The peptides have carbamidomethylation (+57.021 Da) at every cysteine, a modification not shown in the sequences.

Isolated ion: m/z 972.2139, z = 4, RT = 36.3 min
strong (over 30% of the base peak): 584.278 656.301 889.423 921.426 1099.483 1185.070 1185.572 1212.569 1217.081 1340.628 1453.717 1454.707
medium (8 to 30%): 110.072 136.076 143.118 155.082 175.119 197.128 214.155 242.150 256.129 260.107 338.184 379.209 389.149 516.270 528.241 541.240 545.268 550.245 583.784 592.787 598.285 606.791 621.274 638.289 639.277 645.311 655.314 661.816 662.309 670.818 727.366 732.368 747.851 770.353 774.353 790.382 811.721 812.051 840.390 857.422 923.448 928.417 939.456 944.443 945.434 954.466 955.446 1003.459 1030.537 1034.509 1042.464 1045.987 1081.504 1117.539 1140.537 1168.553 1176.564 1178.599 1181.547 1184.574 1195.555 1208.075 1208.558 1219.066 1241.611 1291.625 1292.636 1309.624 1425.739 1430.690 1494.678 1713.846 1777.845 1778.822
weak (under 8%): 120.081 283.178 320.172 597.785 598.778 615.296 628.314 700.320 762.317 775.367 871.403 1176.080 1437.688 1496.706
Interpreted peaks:
imm(H) 110.07
imm(F) 120.08
imm(Y) 136.08
int(PG) 155.08
y1 175.12
int(IQ-CO) 214.16
int(IQ) 242.15
int(PGT) 256.13
b3-H2O 320.17
b3 338.18
y3 379.21
y4 516.27
int(PGTSGQ) 528.24
b11-H2O²⁺ 541.24
b11²⁺ 550.25
b12-H2O²⁺ 597.79
b12-H2O²⁺ M+1 598.29
b12²⁺ 606.79
y5 645.31
b6 655.31
b13-H2O²⁺ 661.82
b13-NH3²⁺ 662.31
b13²⁺ 670.82
b14²⁺ 727.37
y12²⁺ 747.85
b7 770.35
y6 774.35
y22³⁺ 811.72
y22³⁺ M+1 812.05
y15-CH4SO²⁺ 857.42
b8 871.40
y15²⁺ 889.42
y7 921.43
b9 928.42
y16-H2O²⁺ 944.44
y8 1034.51
b10 1042.46
y18²⁺ 1045.99
b11 1099.48
y21²⁺ 1168.55
y9 1181.55
a12 1184.57
y22-CH4SO²⁺ 1185.07
y22-CH4SO²⁺ M+1 1185.57
b12-NH3 1195.56
y22-H2O²⁺ 1208.08
y22-NH3²⁺ 1208.56
b12 1212.57
y22²⁺ 1217.08
y10 1309.62
b13 1340.63
y12-CH4SO 1430.69
b14 1453.72
y12 1494.68
y15-CH4SO 1713.85
y15 1777.85
b18-NH3 1778.82
Possible peptides:
* VTHPGYDTGNGIQLPGTSGQQPSVGQQM[Oxidation]IFEEHGFR (99%)
Modifications: oxidation on M28 | Chemical formula: C168H253N49O56S | Monoisotopic mass: 3884.8176 Da | Matched intensity: 68% | Source protein: Fibronectin (FN1, P02751) | Species: Homo sapiens | Neutral mass: 3884.826 Da | Residues the ladder does not order: V1-H3, P4-Y6, G16-S18, G19-Q21, P22-V24, G25-Q26, G34-F35

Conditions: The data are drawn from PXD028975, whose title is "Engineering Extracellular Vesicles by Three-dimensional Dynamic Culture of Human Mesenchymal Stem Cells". Taxonomy: Homo sapiens. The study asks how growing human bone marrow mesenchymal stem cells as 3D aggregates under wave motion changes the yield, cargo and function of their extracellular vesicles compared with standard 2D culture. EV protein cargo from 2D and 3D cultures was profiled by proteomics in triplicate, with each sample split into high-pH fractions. Experimental condition: strain: primary bone marrow mesenchymal stem cells; material: extracellular vesicles from conditioned medium; treatment: 3D dynamic aggregate culture; medium: alpha-MEM with 10% EV-depleted fetal bovine serum; extract: PEG precipitation, S-trap digest, high pH reversed-phase fractionation. Proteolysis: trypsin. Instrument for these spectra: Q Exactive HF.